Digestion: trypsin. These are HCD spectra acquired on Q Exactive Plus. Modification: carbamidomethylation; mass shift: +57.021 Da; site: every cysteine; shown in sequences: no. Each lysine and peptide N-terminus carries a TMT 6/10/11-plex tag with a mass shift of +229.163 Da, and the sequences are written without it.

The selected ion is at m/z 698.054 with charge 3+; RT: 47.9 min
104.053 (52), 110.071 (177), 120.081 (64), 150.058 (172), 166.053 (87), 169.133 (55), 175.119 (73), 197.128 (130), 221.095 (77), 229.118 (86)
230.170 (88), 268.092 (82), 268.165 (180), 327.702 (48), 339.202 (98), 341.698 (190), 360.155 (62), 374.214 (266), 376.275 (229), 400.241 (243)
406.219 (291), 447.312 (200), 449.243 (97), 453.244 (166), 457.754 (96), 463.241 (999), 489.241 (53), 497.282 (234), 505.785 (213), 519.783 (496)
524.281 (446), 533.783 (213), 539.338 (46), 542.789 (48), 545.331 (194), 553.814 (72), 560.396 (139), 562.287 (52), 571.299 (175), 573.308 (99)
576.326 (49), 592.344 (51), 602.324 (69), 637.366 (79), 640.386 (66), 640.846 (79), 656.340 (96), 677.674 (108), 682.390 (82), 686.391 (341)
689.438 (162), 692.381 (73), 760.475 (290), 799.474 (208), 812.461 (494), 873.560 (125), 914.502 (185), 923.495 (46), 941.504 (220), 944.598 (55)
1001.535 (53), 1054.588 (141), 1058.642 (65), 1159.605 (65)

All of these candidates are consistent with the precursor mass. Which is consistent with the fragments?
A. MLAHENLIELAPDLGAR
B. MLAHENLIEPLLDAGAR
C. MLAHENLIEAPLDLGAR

The answer is B.

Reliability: very high
Fragment matches: 104.053 Imm-M; 110.071 Imm-H; 175.119 y1; 229.118 internal LD; 230.170 tag ion; 341.698 b4²⁺; 374.214 y4; 406.219 b5²⁺; 463.241 b6²⁺; 489.241 y5; 519.783 b7²⁺; 545.331 b3; 576.326 b8²⁺; 602.324 y6; 640.846 b9²⁺; 682.390 b4; 692.381 prec-NH3³⁺; 812.461 y8; 923.495 y9-H2O; 941.504 y9; 1054.588 y10